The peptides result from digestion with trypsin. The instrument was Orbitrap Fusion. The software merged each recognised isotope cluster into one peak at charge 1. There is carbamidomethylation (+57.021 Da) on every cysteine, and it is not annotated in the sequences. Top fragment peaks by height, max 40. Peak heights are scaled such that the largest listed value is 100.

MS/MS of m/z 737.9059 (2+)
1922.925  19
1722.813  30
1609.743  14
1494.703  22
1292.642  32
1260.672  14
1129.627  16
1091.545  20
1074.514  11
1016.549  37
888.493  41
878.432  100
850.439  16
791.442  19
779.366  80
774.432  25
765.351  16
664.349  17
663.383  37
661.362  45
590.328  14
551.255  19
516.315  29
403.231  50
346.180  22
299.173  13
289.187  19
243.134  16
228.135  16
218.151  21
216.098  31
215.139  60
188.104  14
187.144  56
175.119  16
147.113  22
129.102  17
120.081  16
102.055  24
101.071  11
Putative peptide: TIMLQNIASNITR (0.99)
Mods: none | Elemental formula: C62H111N19O20S | Monoisotopic mass: 1473.7973 Da | Precursor mass error: -0.1 ppm | Intensity explained: 31% | Cleavages seen: 7 of 12 | Measured neutral mass: 1473.797 Da | Order taken from the database: T1-I2, N6-I7, S9-T12
Interpreted peaks: 101.071: imm(Q) | 175.119: y1 | 187.144: a2 | 215.139: b2 | 299.173: int(NIA) | 346.180: b3 | 590.328: y5 | 661.362: y6 | 888.493: y8 | 1016.549: y9 | 1129.627: y10 | 1260.672: y11